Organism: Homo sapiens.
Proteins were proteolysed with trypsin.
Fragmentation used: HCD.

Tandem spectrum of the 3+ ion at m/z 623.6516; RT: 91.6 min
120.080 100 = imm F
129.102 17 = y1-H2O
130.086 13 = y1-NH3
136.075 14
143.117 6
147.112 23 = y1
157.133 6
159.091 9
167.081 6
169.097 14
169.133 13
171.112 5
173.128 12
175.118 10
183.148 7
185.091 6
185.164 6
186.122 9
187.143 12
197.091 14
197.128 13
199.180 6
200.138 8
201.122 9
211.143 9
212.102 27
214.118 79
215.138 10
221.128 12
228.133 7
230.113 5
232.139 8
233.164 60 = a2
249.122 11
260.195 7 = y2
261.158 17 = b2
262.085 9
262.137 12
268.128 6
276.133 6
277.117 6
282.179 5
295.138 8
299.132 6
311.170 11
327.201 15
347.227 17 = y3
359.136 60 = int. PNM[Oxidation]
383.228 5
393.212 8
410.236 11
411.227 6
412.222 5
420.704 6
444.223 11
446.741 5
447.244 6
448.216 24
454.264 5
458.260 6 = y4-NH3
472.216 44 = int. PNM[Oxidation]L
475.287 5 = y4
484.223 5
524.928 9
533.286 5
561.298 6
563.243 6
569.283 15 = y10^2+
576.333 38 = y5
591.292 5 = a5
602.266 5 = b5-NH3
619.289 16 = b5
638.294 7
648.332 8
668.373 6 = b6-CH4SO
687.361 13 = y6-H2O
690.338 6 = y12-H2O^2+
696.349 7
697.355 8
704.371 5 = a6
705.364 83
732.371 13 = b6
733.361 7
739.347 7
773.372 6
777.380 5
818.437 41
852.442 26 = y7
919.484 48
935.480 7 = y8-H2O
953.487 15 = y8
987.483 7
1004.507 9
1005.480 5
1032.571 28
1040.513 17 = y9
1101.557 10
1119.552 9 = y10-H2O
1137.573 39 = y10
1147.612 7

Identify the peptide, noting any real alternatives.
LFPNM[Oxidation]LPSTFETQSLK (0.99)